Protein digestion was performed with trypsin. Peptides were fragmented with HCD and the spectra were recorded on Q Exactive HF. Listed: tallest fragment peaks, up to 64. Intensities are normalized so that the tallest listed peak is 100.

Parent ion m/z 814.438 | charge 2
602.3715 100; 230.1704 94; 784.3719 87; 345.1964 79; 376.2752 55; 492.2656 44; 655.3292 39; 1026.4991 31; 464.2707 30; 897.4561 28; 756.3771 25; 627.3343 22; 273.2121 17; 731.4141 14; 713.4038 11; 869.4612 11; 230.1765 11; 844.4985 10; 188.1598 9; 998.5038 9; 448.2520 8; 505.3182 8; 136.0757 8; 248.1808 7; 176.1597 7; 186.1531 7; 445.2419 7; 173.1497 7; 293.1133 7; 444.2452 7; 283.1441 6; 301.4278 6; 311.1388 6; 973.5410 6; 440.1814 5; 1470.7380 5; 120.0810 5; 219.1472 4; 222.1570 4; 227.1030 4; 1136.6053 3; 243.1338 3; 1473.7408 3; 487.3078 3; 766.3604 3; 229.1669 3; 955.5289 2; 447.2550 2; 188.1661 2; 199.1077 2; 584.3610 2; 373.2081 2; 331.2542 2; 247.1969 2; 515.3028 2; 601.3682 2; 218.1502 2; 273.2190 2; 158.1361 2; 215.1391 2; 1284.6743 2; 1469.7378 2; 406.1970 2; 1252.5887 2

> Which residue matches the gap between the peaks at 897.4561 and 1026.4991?
Measured gap 129.0430 versus residue mass 129.0426: a match to glutamate (E).

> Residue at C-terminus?
Lysine, K.

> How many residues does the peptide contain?
The peptide is 9 residues long.

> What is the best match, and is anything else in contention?
  (tmt)-DFYELEPEK(tmt) (very strong, 99%)

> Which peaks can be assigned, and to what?
y1 376.2752; y2 505.3182; y3 602.3715; y4 731.4141; y5 844.4985; y6 973.5410; y7 1136.6053; b1 345.1964; b2 492.2656; b3 655.3292; b4 784.3719; b5 897.4561; b6 1026.4991; b8 1252.5887; y2-H2O 487.3078; y3-H2O 584.3610; y4-H2O 713.4038; y6-H2O 955.5289; b4-H2O 766.3604; a2 464.2707; a3 627.3343; a4 756.3771; a5 869.4612; a6 998.5038; internal EP-CO 199.1077; internal EL-CO 215.1391; internal EP 227.1030; internal EL 243.1338; internal FY-CO 283.1441; internal YE 293.1133; internal FY 311.1388; internal YEL 406.1970; internal FYE 440.1814; immonium F 120.0810; immonium Y 136.0757; intact tag 230.1704